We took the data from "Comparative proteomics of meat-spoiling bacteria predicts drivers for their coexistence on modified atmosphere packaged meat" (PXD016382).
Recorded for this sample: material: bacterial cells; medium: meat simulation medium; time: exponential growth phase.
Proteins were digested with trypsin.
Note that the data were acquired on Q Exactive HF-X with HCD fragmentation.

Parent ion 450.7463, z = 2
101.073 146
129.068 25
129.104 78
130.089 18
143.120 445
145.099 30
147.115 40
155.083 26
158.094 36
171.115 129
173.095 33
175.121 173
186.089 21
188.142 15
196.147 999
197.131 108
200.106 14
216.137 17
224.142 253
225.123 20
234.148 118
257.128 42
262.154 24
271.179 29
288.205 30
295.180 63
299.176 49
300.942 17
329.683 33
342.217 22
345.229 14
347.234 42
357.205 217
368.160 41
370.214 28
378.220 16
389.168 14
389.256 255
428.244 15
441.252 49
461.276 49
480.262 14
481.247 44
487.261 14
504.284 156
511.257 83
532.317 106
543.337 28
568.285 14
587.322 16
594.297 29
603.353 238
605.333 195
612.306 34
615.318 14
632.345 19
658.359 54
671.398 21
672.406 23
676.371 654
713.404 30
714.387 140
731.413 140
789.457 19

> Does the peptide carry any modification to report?
Yes, the peptide bears cyclisation to pyroglutamate on the N-terminus.

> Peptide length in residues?
8 amino acid residues.

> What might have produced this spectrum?
[Gln->pyro-Glu]-QIATDTIR
Estimated confidence: 90%

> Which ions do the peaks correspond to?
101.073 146 imm. Q
129.068 25 ?
129.104 78 ?
130.089 18 ?
143.120 445 ?
145.099 30 ?
147.115 40 ?
155.083 26 ?
158.094 36 y1-NH3
171.115 129 ?
173.095 33 ?
175.121 173 y1
186.089 21 ?
188.142 15 ?
196.147 999 ?
197.131 108 a2
200.106 14 ?
216.137 17 ?
224.142 253 ?
225.123 20 b2
234.148 118 ?
257.128 42 ?
262.154 24 ?
271.179 29 y2-NH3
288.205 30 y2
295.180 63 ?
299.176 49 ?
300.942 17 ?
329.683 33 y6-H2O 2+
342.217 22 ?
345.229 14 ?
347.234 42 ?
357.205 217 ?
368.160 41 ?
370.214 28 ?
378.220 16 ?
389.168 14 ?
389.256 255 y3
428.244 15 ?
441.252 49 ?
461.276 49 ?
480.262 14 ?
481.247 44 ?
487.261 14 y4-NH3
504.284 156 y4
511.257 83 ?
532.317 106 ?
543.337 28 ?
568.285 14 ?
587.322 16 y5-H2O
594.297 29 ?
603.353 238 ?
605.333 195 y5
612.306 34 ?
615.318 14 ?
632.345 19 ?
658.359 54 y6-H2O
671.398 21 ?
672.406 23 ?
676.371 654 y6
713.404 30 ?
714.387 140 ?
731.413 140 ?
789.457 19 y7
Likely co-fragmented peptide: GLQAANISK, 2+, precursor 451.26. Ions: y1 147.115, b2 171.115, y2 234.148, b3 299.176, y3 347.234, b4 370.214, b5 441.252, y4 461.276, y5 532.317, y6 603.353, y7 731.413